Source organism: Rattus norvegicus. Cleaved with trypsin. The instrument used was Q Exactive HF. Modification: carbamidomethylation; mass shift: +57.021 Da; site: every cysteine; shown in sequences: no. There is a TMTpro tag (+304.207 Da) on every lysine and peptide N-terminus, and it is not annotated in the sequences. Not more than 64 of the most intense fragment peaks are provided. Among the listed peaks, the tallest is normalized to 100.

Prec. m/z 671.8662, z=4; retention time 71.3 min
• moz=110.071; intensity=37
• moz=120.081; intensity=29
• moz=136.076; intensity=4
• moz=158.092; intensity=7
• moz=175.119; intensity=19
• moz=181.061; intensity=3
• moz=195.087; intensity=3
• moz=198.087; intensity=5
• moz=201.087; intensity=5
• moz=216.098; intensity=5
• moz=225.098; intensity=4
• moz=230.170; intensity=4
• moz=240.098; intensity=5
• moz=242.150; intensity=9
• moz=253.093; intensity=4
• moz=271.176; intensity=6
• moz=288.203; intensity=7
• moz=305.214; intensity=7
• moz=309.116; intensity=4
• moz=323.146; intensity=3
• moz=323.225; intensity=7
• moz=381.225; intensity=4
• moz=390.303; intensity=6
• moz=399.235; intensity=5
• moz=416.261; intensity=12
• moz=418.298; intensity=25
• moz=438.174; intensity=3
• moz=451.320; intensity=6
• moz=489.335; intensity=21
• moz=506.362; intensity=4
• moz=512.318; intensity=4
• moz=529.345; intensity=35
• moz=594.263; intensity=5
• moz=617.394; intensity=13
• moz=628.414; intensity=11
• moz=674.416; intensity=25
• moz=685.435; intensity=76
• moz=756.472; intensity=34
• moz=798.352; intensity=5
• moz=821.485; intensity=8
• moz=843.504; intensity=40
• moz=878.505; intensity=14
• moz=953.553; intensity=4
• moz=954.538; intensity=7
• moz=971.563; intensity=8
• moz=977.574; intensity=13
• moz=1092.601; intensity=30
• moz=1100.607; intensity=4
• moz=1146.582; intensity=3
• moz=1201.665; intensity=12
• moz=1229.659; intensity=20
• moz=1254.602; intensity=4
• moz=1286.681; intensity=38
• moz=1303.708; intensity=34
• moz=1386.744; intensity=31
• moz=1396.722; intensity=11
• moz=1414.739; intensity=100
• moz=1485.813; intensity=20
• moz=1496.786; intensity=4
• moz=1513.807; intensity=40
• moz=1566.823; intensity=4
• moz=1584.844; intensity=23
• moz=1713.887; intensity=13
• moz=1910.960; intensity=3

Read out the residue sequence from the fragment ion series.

Precursor (4+) at m/z 671.8662: neutral mass 2683.436 Da.

The y series is read from the C-terminus and starts from water plus a proton (19.018):
y1 175.119: +156.101 = R
y2 288.203: +113.084 = L/I
y3 416.261: +128.058 = Q
y4 529.345: +113.084 = L/I
y5 628.414: +99.069 = V
y6 685.435: +57.021 = G
y7 756.472: +71.037 = A
y8 843.504: +87.032 = S
y9 971.563: +128.059 = Q
y10 1100.607: +129.044 = E
The whole peptide (MH+) lies 1583.84 above the last y ion, matching a gap, not read here

We read the b series from the N-terminus, starting from a proton (1.007):
b1 418.298: +417.291 = L/I with the terminal +304.21
b2 489.335: +71.037 = A
b3 617.394: +128.059 = Q
b4 674.416: +57.022 = G
b5 821.485: +147.069 = F
b6 878.505: +57.020 = G
b7 977.574: +99.069 = V
b8 1092.601: +115.027 = D
b9 1229.659: +137.058 = H
b10 1286.681: +57.022 = G
b11 1414.739: +128.058 = Q
b12 1513.807: +99.068 = V
b13 1584.844: +71.037 = A
b14 1713.887: +129.043 = E

Answer: the peptide is LAQGFGVDHGQVAEQSAGVLQLR, with calculated mass 2683.437 Da. The mass differences alone cannot distinguish L from I.

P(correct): 99%
Fragment ions: y1 175.119, y2 288.203, y3 416.261, y4 529.345, y5 628.414, y6 685.435, y7 756.472, y8 843.504, y9 971.563, y10 1100.607, b1 418.298, b2 489.335, b3 617.394, b4 674.416, b5 821.485, b6 878.505, b7 977.574, b8 1092.601, b9 1229.659, b10 1286.681, b11 1414.739, b12 1513.807, b13 1584.844, b14 1713.887, y1-NH3 158.092, y2-NH3 271.176, y3-NH3 399.235, y4-NH3 512.318, y9-H2O 953.553, y9-NH3 954.538, b11-H2O 1396.722, b12-NH3 1496.786, b13-H2O 1566.823, b16-H2O 1910.960, a1 390.303, a9 1201.665, a11 1386.744, a12 1485.813, HG internal 195.087, QS-H2O internal 198.087, AE internal 201.087, QS internal 216.098, DH-CO internal 225.098, LQ internal 242.150, DH internal 253.093, HGQ internal 323.146, DHGQ internal 438.174, H immonium 110.071, F immonium 120.081, cleaved tag 305.214